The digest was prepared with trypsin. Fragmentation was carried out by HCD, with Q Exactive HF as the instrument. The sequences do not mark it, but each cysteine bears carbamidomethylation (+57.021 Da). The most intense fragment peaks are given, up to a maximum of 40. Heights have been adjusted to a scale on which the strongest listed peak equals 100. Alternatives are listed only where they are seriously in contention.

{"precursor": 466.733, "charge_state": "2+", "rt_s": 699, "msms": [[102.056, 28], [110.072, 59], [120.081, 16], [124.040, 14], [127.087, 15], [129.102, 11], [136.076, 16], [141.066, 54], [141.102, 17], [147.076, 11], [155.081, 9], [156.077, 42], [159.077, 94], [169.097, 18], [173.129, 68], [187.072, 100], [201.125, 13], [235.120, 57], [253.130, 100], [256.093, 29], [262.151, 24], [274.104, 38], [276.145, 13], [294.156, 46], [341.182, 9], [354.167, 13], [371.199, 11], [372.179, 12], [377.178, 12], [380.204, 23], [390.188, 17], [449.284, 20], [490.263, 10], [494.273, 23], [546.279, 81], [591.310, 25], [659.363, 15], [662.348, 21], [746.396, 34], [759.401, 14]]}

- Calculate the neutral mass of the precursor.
  In daltons, 931.451, from (m/z − 1.00728) × 2.

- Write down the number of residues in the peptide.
  The peptide has 9 residues.

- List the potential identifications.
  GESIGVHPH (very high)

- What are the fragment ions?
  156.077 y1, 253.130 y2, 390.188 y3, 546.279 y5, 659.363 y6, 746.396 y7, 187.072 b2, 274.104 b3, 235.120 y2-H2O, 372.179 y3-H2O, 256.093 b3-H2O, 159.077 a2, 173.129 int. SI-CO, 201.125 int. SI, 294.156 int. GVH, 102.056 immonium E, 110.072 immonium H

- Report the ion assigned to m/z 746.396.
  What appears at m/z 746.396 is y7, namely the last 7 residues (SIGVHPH), charge 1+.

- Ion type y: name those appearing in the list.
  y1, y2, y3, y5, y6 and y7.